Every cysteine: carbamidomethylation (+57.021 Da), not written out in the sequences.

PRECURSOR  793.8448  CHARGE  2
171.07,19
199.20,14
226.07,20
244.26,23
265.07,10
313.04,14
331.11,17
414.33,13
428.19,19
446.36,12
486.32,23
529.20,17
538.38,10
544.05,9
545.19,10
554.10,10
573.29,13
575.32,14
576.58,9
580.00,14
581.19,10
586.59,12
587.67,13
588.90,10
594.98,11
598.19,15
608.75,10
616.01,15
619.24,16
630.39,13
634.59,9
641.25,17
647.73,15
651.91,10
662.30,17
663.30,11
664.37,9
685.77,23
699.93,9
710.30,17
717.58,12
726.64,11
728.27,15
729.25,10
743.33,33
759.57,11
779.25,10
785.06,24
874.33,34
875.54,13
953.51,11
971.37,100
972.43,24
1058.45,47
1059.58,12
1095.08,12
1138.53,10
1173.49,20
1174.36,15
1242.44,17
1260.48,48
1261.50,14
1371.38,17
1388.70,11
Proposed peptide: TPQSDSPPDSEDSPK (99%)
Modified residues: none; Error: +0.4 ppm; Share of listed intensity explained: 55%; Protein: Temperature-induced lipocalin (TIL, Q38JD4); Protein positions: 157-171; Measured neutral mass: 1585.675 Da; Residues the ladder does not order: P8-D9, E11-D12, P14-K15
Fragment annotation: 171.07: a2, 199.20: b2, 226.07: y2-H2O, 244.26: y2, 331.11: y3, 428.19: y4-H2O, 486.32: y9++, 529.20: b5, 575.32: y5, 598.19: b6-H2O, 662.30: y6, 743.33: y14++, 785.06: parent-H2O++, 874.33: y8, 971.37: y9, 972.43: y9 13C, 1058.45: y10, 1059.58: y10 13C, 1173.49: y11, 1174.36: y11 13C, 1242.44: y12-H2O, 1260.48: y12, 1261.50: y12 13C, 1388.70: y13

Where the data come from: Sample source (organism): Solanum lycopersicum. Plastoglobules were isolated from chloroplasts of mature green tomato fruit and chromoplasts of ripe red fruit. Their proteomes were compared to test whether chromoplast plastoglobules act as a carotenoid biosynthesis platform. Two independent biological replicates were analysed per plastid type. The protease used was trypsin. The mass spectrometer was Orbitrap Exploris 480. Fragments were measured at unit resolution, so match them within 0.5 m/z.